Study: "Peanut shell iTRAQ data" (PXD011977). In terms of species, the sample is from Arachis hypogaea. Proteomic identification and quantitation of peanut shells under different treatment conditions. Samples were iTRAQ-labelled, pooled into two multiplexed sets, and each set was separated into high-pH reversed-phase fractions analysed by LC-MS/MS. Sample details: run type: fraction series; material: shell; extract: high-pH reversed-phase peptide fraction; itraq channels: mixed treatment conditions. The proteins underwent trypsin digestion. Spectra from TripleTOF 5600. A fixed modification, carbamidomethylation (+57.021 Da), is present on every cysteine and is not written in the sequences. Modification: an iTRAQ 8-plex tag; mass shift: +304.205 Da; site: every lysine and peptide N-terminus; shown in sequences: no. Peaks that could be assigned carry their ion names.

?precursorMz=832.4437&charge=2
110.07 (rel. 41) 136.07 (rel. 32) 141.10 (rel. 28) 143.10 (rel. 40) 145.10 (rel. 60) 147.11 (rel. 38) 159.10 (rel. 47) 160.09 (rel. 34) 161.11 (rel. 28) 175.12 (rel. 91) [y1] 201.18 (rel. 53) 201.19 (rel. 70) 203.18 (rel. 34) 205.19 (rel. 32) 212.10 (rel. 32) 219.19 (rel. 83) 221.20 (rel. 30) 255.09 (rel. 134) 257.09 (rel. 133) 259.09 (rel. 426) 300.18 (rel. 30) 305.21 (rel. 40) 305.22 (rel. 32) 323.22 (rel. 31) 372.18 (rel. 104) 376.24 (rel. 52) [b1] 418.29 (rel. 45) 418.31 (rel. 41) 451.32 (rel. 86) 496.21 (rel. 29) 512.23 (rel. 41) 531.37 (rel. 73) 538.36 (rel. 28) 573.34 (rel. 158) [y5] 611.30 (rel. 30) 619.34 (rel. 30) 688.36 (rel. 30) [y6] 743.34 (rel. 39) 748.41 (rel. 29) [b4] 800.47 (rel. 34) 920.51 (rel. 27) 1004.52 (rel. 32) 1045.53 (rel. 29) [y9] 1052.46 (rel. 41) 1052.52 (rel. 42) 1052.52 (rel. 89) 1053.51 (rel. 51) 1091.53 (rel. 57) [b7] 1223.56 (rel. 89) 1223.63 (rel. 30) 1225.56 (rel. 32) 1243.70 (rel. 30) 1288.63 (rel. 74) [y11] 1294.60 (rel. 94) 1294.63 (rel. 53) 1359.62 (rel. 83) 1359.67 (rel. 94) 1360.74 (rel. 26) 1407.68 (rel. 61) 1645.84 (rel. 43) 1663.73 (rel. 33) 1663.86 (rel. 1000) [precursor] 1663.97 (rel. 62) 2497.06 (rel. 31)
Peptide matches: {"AGWEVEDLGIDR": 0.90}
Mods: only the fixed ones
Calculated mass: 1662.8520 Da
Matched intensity: 33%
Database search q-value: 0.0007
Residues whose order the peaks leave open: G2-W3, V5-E6, L8-D11